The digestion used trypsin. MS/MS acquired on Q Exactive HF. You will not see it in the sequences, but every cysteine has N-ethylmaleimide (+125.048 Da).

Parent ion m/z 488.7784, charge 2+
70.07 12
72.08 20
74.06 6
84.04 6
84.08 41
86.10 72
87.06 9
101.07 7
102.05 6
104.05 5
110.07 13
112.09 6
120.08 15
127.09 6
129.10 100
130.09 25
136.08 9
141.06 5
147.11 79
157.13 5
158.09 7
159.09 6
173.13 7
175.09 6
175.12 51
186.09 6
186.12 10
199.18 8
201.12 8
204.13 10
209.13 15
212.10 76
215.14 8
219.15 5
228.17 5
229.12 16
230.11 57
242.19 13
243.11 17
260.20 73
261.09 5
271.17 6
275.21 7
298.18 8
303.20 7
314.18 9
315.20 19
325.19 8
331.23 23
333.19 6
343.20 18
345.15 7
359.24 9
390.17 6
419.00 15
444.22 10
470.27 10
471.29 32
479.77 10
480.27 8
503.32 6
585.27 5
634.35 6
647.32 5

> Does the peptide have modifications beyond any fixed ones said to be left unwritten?
No, none to report.

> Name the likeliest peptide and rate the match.
QTLMEVKK
ID confidence: almost certain

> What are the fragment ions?
147.11 [y(1)] | 275.21 [y(2)] | 503.32 [y(4)] | 634.35 [y(5)] | 230.11 [b(2)] | 343.20 [b(3)] | 129.10 [y(1)-H2O] | 130.09 [y(1)-NH3] | 212.10 [b(2)-H2O] | 325.19 [b(3)-H2O] | 585.27 [b(5)-H2O] | 101.07 [a(1)] | 315.20 [a(3)] | 479.77 [parent-H2O++] | 480.27 [parent-NH3++] | 72.08 [imm V] | 74.06 [imm T] | 84.04 [imm E-H2O] | 84.08 [imm K-NH3] | 86.10 [imm L/I] | 102.05 [imm E] | 104.05 [imm M]

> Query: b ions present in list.
b2 and b3.

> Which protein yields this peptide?
Hexokinase-1 (Hk1, P05708), residues 482 to 489.

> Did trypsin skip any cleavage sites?
Total missed: 1 (after K7).

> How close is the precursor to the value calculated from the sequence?
-0.1 ppm, based on a calculated m/z of 488.7784.